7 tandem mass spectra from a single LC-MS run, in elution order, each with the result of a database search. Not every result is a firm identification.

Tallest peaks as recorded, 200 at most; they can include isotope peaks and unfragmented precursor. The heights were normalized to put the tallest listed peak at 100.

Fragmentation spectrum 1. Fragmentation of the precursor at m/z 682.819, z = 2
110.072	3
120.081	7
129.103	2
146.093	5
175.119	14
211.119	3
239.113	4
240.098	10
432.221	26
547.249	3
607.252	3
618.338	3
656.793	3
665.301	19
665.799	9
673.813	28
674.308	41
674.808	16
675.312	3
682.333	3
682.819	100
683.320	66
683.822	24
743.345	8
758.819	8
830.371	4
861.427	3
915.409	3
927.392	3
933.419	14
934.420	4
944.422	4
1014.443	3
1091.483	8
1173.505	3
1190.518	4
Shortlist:
1. QQFNSGRDQER (90%)
Formula: C54H85N21O21 | Matched intensity: 85% | Protein: SR-related and CTD-associated factor 4 (SCAF4, O95104) | Protein positions: 989-999
Assignments:
120.08,immonium F
175.12,y(1)
239.11,b(2)-H2O
240.10,b(2)-NH3
432.22,y(3)
547.25,y(4)
673.81,prec-H2O^2
674.31,prec-NH3^2
674.81,prec-NH3^2 M+1
675.31,prec-NH3^2 M+2
682.82,prec^2
683.32,prec^2 M+1
683.82,prec^2 M+2
743.35,y(6)-NH3
830.37,y(7)-NH3
915.41,b(8)-H2O
933.42,b(8)
934.42,b(8) M+1
944.42,y(8)-NH3
1091.48,y(9)-NH3
1173.51,b(10)-NH3
1190.52,b(10)

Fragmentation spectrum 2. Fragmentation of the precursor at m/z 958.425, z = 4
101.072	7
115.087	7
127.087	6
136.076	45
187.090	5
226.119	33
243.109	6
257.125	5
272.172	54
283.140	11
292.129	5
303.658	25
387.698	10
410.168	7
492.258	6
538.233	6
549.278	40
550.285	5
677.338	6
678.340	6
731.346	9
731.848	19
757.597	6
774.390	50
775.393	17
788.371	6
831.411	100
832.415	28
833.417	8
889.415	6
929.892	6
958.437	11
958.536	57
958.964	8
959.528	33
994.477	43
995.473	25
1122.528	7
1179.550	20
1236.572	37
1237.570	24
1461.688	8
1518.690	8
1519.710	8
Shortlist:
1. QPSGGQIHTGMGSYQQNSM[+15.9949]GSYGPQGGQYGPQGGYPR (45%)
2. QPSGGQIHTGM[+15.9949]GSYQQNSMGSYGPQGGQYGPQGGYPR (40%)
Protein: AT-rich interactive domain-containing protein 1A (ARID1A, O14497) | Protein positions: 775-811
Assignments (best match):
101.07,a(1)
136.08,immonium Y
226.12,b(2)
243.11,int. QN
257.13,int. QQ
272.17,y(2)
283.14,int. GPQ
292.13,int. YQ
387.70,y(7)^2
410.17,b(5)-NH3
492.26,y(4)
549.28,y(5)
550.29,y(5) M+1
677.34,y(6)
731.35,y(14)^2
774.39,y(7)
775.39,y(7) M+1
788.37,b(8)-NH3
831.41,y(8)
832.42,y(8) M+1
833.42,y(8) M+2
889.42,b(9)-NH3
994.48,y(9)
995.47,y(9) M+1
1122.53,y(10)
1179.55,y(11)
1236.57,y(12)
1237.57,y(12) M+1
1461.69,y(14)

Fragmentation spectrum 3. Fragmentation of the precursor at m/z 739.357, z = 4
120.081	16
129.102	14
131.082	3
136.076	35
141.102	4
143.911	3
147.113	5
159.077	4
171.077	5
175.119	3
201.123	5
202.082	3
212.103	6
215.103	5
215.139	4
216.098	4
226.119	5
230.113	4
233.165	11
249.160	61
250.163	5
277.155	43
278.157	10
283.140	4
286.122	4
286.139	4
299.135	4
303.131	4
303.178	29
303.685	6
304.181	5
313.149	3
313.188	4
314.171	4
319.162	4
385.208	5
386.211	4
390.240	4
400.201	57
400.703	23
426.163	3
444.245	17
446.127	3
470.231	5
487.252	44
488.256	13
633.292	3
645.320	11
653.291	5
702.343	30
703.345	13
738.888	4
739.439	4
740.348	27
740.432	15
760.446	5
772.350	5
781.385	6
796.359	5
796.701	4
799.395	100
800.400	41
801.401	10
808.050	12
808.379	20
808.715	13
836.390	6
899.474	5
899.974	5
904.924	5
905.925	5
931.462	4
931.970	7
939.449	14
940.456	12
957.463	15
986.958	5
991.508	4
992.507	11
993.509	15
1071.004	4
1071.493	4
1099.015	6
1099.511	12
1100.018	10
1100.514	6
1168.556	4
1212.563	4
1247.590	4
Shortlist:
1. IYISNTFSPSKAEGDSAGTAGTPGGTPAGDK (90%)
Formula: C126H196N34O48 | Matched intensity: 64% | Protein: SWI/SNF-related matrix-associated actin-dependent regulator of chromatin subfamily D member 2 (SMARCD2, Q92925) | Protein positions: 196-226
Assignments:
120.08,immonium F
129.10,y(1)-H2O
131.08,int. SA-CO
136.08,immonium Y
147.11,y(1)
159.08,int. SA
201.12,int. IS
202.08,int. SN
212.10,int. PGG
216.10,int. NT
226.12,int. PAG
230.11,int. AGT
249.16,a(2)
250.16,a(2) M+1
277.16,b(2)
278.16,b(2) M+1
286.14,y(6)-NH3^2
303.13,int. SNT
313.15,int. GTPG
313.19,int. PSK
319.16,y(3)
390.24,b(3)
400.20,y(9)^2
400.70,y(9)^2 M+1
487.25,y(5)
488.26,y(5) M+1
645.32,y(7)
702.34,y(8)
703.35,y(8) M+1
781.39,y(9)-H2O
799.40,y(9)
800.40,y(9) M+1
801.40,y(9) M+2
904.92,b(18)-NH3^2
939.45,y(11)-H2O
940.46,y(11)-H2O M+1
957.46,y(11)
1168.56,y(14)-H2O

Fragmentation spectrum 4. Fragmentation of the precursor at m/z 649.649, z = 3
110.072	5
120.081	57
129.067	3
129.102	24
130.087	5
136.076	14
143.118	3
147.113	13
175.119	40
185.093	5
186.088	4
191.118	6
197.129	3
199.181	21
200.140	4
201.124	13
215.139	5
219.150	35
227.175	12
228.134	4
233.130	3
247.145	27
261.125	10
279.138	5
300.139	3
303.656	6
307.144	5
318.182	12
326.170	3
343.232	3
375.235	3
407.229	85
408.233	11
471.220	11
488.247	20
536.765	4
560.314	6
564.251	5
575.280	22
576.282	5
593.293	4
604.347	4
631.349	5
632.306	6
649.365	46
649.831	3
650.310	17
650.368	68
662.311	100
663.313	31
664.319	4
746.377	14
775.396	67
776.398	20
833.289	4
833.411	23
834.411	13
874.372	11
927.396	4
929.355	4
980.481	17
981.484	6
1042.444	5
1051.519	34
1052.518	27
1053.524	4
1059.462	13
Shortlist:
1. LLSSNEDDANILSSPTDR (90%)
Formula: C79H131N23O34 | Matched intensity: 38% | Protein: Mediator of RNA polymerase II transcription subunit 24 (MED24, O75448) | Protein positions: 860-877
Assignments:
175.12,y(1)
185.09,int. SP
186.09,int. AN
199.18,a(2)
200.14,int. NI-CO
201.12,int. LS
227.18,b(2)
228.13,int. NI
279.14,y(5)-H2O^2
471.22,y(4)-NH3
488.25,y(4)
575.28,y(5)
576.28,y(5) M+1
662.31,y(6)
663.31,y(6) M+1
664.32,y(6) M+2
775.40,y(7)
776.40,y(7) M+1
874.37,b(8)
1059.46,b(10)

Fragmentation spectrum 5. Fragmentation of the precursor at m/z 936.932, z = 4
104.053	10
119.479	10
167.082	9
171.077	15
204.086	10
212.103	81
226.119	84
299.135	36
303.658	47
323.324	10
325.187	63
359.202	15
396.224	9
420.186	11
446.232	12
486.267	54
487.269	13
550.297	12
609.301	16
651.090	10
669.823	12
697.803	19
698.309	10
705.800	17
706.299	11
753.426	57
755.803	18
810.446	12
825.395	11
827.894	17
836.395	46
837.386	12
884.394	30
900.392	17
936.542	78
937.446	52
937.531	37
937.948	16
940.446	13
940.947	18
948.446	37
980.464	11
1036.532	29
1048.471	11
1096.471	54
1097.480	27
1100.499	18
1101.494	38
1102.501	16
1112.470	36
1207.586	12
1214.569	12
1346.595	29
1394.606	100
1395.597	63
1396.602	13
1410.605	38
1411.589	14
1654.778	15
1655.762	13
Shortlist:
1. VRTEPGIGPEGNMSTGAPQPNLM[+15.9949]PSNPDSGMYSPSR (65%)
2. VRTEPGIGPEGNMSTGAPQPNLMPSNPDSGM[+15.9949]YSPSR (25%)
Protein: AT-rich interactive domain-containing protein 1A (ARID1A, O14497) | Protein positions: 1288-1323
Assignments (best match):
104.05,immonium M
212.10,int. PN
226.12,int. PQ
299.14,int. PSN
325.19,int. PNL
359.20,y(3)
446.23,y(4)
486.27,b(4)
487.27,b(4) M+1
550.30,int. PQPNL
609.30,y(5)
669.82,b(13)^2
697.80,y(13)^2
698.31,y(13)^2 M+1
753.43,b(7)
810.45,b(8)
827.89,b(17)^2
884.39,y(8)
940.45,b(19)^2
940.95,b(19)^2 M+1
980.46,b(20)-NH3^2
1036.53,b(10)
1096.47,y(10)
1097.48,y(10) M+1
1101.49,y(21)-NH3^2
1207.59,b(12)
1346.60,y(26)-NH3^2
1394.61,y(13)
1410.61,y(27)-H2O^2
1654.78,b(17)

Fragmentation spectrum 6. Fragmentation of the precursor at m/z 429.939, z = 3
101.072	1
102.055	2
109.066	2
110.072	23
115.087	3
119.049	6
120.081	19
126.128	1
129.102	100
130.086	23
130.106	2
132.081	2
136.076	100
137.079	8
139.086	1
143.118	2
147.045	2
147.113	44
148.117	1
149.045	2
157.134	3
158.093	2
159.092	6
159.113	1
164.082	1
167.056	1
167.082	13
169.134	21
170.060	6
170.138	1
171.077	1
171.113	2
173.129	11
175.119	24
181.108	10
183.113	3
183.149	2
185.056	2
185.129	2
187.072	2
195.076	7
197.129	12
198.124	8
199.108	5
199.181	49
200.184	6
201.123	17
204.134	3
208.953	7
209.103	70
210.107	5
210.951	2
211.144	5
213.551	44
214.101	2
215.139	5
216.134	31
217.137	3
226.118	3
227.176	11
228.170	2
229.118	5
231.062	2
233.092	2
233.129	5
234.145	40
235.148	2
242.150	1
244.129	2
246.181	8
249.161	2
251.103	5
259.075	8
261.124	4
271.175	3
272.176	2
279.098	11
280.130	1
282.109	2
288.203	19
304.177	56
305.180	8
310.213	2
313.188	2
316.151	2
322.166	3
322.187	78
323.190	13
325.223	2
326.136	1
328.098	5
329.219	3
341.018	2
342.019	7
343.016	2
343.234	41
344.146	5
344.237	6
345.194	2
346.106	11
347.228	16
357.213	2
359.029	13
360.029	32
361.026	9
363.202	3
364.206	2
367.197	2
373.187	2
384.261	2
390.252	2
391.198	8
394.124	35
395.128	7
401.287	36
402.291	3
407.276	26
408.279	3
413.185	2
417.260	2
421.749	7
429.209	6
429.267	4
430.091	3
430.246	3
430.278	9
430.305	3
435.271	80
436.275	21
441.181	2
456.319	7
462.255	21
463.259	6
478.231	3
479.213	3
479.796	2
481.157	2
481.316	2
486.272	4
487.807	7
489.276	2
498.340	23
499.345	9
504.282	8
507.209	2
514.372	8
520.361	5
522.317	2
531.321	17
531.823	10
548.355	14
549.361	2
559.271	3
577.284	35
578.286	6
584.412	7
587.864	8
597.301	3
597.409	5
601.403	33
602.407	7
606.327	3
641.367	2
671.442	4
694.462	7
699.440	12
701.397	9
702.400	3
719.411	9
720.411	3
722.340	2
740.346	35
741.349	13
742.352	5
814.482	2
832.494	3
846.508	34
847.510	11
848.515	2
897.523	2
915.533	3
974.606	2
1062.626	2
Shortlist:
1. LISKFDKLPVK (99%)
Formula: C62H106N14O15 | Matched intensity: 23% | Protein: AT-rich interactive domain-containing protein 1A (ARID1A, O14497) | Protein positions: 1805-1815
Assignments:
120.08,immonium F
129.10,y(1)-H2O
130.09,y(1)-NH3
130.11,y(1)-H2O M+1
147.11,y(1)
148.12,y(1) M+1
199.18,a(2)
200.18,a(2) M+1
227.18,b(2)
228.17,y(2)-H2O
246.18,y(2)
325.22,y(3)-H2O
343.23,y(3)
344.24,y(3) M+1
456.32,y(4)
487.81,y(8)^2
522.32,y(9)-H2O^2
531.32,y(9)^2
531.82,y(9)^2 M+1
584.41,y(5)
587.86,y(10)^2
699.44,y(6)
814.48,b(7)-H2O
832.49,b(7)
846.51,y(7)
847.51,y(7) M+1
848.52,y(7) M+2
974.61,y(8)
Probable co-eluting peptide: HALIIYDDLSK, charge 3, m/z 429.90; its peaks: b(2) 209.10, y(2) 234.15, b(3) 322.19, y(3) 347.23, b(4) 435.27, y(4) 462.26, b(5) 548.36, y(5) 577.28, y(6) 740.35

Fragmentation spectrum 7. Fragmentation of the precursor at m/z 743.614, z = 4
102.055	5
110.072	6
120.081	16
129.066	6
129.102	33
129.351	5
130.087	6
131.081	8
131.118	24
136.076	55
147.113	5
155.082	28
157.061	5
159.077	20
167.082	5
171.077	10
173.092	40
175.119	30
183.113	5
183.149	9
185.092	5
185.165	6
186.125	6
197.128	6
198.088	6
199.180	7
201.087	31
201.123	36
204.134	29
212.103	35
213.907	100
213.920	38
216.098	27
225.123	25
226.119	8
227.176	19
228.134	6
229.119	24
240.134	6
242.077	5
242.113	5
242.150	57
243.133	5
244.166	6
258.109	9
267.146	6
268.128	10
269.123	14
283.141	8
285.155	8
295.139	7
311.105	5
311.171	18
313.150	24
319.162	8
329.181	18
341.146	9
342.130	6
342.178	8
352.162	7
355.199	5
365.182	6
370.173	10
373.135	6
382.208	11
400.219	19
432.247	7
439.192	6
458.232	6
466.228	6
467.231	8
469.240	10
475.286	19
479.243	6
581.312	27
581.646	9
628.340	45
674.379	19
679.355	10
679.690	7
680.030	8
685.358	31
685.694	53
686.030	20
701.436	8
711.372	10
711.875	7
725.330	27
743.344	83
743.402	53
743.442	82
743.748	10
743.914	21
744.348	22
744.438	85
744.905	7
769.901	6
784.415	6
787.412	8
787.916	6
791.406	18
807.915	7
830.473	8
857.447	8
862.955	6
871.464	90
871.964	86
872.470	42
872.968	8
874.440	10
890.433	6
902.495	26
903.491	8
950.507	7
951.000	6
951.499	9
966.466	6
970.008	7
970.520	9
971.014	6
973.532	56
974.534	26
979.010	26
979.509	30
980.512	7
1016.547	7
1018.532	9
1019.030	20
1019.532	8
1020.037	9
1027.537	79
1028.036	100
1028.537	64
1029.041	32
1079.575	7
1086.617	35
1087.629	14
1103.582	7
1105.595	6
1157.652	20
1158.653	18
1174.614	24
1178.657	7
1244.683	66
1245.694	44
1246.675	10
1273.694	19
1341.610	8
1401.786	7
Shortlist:
1. AEGDSAGTAGTPGGTPAGDKVASWELRVEGK (99%)
Formula: C125H199N37O47 | Matched intensity: 41% | Protein: SWI/SNF-related matrix-associated actin-dependent regulator of chromatin subfamily D member 2 (SMARCD2, Q92925) | Protein positions: 207-237
Assignments:
102.06,immonium E
129.10,y(1)-H2O
130.09,y(1)-NH3
147.11,y(1)
173.09,a(2)
186.13,y(2)-H2O
198.09,int. SAG-H2O
201.09,b(2)
204.13,y(2)
212.10,int. PGG
216.10,int. SAG
226.12,int. PAG
258.11,b(3)
313.15,int. GTPG
341.15,int. PAGD
373.14,b(4)
400.22,int. GDKV
432.25,y(4)
469.24,int. PAGDK
581.31,y(16)^3
581.65,y(16)^3 M+1
628.34,y(11)-H2O^2
685.36,y(20)^3
685.69,y(20)^3 M+1
686.03,y(20)^3 M+2
701.44,y(6)
830.47,y(7)
862.96,y(16)-NH3^2
871.46,y(16)^2
871.96,y(16)^2 M+1
872.47,y(16)^2 M+2
872.97,y(16)^2 M+3
950.51,y(18)^2
970.01,y(19)-H2O^2
979.01,y(19)^2
979.51,y(19)^2 M+1
1016.55,y(8)
1018.53,y(20)-H2O^2
1019.03,y(20)-NH3^2
1019.53,y(20)-NH3^2 M+1
1020.04,y(20)-NH3^2 M+2
1027.54,y(20)^2
1028.04,y(20)^2 M+1
1028.54,y(20)^2 M+2
1029.04,y(20)^2 M+3
1103.58,y(9)
1174.61,y(10)
1273.69,y(11)
1401.79,y(12)

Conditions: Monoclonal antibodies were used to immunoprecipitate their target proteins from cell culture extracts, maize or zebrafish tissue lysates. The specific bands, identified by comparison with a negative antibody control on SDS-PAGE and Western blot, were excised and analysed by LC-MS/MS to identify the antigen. Conditions of this sample: material: SDS-PAGE gel band of immunoprecipitate; treatment: immunoprecipitation with monoclonal antibody; extract: antibody pull-down, in-gel digest. Protease used: trypsin. Fragmentation | HCD.